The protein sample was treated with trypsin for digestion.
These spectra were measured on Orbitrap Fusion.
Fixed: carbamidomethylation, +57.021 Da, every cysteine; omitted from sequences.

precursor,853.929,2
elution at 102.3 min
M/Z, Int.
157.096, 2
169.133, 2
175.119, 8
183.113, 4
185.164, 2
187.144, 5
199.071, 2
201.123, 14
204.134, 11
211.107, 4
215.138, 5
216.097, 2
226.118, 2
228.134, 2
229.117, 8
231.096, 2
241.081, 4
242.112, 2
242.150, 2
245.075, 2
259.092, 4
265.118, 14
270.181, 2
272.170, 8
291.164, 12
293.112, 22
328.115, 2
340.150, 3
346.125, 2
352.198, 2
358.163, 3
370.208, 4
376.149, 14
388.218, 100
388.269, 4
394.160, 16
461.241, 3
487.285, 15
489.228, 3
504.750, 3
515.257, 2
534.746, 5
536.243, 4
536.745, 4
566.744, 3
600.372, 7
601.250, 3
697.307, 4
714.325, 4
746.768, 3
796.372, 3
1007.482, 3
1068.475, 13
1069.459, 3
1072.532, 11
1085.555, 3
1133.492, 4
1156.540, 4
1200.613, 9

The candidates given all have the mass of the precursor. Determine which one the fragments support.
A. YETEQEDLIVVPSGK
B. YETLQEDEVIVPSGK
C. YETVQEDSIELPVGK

(B)

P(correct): 99%
Fragment ions: 187.144 TL-CO internal, 201.123 EV-CO internal, 204.134 y2, 211.107 EV-H2O internal, 215.138 TL internal, 229.117 EV internal, 231.096 ET internal, 242.112 PSG internal, 242.150 LQ internal, 245.075 ED internal, 265.118 a2, 291.164 y3, 293.112 b2, 370.208 y4-H2O, 376.149 b3-H2O, 388.218 y4, 394.160 b3, 487.285 y5, 489.228 b4-H2O, 600.372 y6, 1200.613 y11